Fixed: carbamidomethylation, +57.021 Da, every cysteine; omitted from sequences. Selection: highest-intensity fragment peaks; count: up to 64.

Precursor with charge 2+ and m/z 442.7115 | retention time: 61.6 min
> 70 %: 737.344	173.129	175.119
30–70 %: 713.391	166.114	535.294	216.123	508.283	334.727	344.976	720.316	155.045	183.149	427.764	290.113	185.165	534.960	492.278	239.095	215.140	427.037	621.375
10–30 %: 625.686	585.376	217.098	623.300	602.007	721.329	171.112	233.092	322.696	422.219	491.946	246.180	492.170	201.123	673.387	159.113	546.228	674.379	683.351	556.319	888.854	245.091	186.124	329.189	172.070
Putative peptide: FNDDFVK 99%
Modified residues: none
Molecular formula: C41H57N9O13
Calculated mass: 883.4076 Da
Precursor error: +1.0 ppm
Share of listed intensity explained: 14%
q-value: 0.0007
From protein: Methyltransferase regulatory domain-containing protein (aq_1085, O67177)
Position in protein: 168-174
Neutral mass: 883.408 Da
Peaks accounted for:
737.344 y6
720.316 y6-NH3
623.300 y5
246.180 y2
492.170 b4
245.091 b2-NH3

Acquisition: Organism of origin: Aquifex aeolicus. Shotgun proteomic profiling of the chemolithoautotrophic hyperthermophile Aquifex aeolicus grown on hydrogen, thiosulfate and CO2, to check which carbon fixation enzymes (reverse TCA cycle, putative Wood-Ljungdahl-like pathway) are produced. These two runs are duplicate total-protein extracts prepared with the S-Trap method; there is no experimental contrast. Experimental condition: strain: VF5; material: cells; medium: SME mineral medium with H2/CO2 and thiosulfate; time: late exponential phase; extract: soluble fraction. Digestion of the proteins employed trypsin. The instrument in this experiment was Q Exactive; ions were fragmented by HCD.